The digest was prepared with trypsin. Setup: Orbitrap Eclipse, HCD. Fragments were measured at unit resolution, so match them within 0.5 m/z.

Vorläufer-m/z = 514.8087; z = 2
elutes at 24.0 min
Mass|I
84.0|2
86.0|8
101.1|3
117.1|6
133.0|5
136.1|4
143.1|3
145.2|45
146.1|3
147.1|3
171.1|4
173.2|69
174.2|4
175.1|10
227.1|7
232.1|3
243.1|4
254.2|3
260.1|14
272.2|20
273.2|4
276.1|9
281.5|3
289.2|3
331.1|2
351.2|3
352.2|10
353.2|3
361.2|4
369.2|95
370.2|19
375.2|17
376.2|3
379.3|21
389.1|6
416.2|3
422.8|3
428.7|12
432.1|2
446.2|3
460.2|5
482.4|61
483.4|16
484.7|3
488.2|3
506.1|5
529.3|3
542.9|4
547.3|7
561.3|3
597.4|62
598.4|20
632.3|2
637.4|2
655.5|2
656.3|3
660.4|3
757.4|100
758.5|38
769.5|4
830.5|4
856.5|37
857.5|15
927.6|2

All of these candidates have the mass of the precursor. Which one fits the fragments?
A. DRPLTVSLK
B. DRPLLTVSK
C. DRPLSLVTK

A. The counts of b and y ions that match are 12 for A, 9 for B and 10 for C.

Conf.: 99%
Identified fragments: 86.0: immonium L/I; 147.1: y1+; 243.1: y2-NH3+; 254.2: b2-H2O+; 260.1: y2+; 272.2: b2+; 351.2: b3-H2O+; 352.2: b3-NH3+; 353.2: b3-NH3+ 13C; 369.2: b3+; 370.2: b3+ 13C; 379.3: y7++; 446.2: y4+; 482.4: b4+; 483.4: b4+ 13C; 529.3: y5-H2O+; 547.3: y5+; 660.4: y6+; 757.4: y7+; 758.5: y7+ 13C; 769.5: b7+